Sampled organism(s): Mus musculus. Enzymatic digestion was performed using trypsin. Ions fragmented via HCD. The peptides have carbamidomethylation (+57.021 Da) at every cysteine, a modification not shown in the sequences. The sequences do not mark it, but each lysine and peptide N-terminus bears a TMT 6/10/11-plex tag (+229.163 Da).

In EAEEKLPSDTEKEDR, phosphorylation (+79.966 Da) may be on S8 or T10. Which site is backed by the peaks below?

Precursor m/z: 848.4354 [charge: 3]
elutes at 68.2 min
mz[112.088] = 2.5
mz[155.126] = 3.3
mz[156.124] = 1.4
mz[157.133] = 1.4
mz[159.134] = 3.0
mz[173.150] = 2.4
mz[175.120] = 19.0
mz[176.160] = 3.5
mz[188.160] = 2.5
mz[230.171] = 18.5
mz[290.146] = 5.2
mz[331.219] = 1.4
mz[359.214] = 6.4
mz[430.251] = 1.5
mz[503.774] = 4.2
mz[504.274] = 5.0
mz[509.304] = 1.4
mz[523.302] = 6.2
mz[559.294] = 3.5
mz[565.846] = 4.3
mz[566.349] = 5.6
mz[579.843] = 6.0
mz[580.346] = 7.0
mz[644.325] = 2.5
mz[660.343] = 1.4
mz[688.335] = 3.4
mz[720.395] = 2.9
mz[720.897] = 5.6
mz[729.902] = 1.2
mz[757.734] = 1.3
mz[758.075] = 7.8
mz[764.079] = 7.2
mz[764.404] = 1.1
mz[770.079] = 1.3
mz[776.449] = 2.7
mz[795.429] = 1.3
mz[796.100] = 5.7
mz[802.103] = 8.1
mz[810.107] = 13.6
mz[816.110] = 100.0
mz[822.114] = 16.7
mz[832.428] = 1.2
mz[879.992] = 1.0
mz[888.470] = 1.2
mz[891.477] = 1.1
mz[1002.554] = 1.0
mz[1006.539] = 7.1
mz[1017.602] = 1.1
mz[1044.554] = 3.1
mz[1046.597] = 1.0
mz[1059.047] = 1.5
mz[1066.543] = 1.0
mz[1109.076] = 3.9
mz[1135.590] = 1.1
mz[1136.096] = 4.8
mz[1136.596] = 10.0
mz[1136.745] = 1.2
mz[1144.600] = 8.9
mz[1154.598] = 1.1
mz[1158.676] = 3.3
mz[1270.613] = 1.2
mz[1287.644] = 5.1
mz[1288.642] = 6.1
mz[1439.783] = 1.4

The modified site is S8, giving EAEEKLPS[Phospho]DTEKEDR. The assignment to S8 agrees with y6^2 at 503.774 and y6 at 1006.539, while the assignment to T10 does not.

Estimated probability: 0.99
Identified fragments: 112.088 imm(R-17), 175.120 y1, 230.171 whole tag, 290.146 y2, 331.219 a1, 359.214 b1, 430.251 b2, 503.774 y6^2, 504.274 y6^2+i, 523.302 b5^2, 559.294 b3, 579.843 b6^2, 580.346 b6^2+i, 644.325 y9-98^2, 660.343 a4, 688.335 b4, 720.395 b9-98^2, 776.449 y4, 888.470 y5-17, 1006.539 y6, 1136.096 b14-98^2, 1136.596 b14-98^2+i, 1158.676 b6, 1287.644 y9-98, 1288.642 y9-98+i, 1439.783 b9-98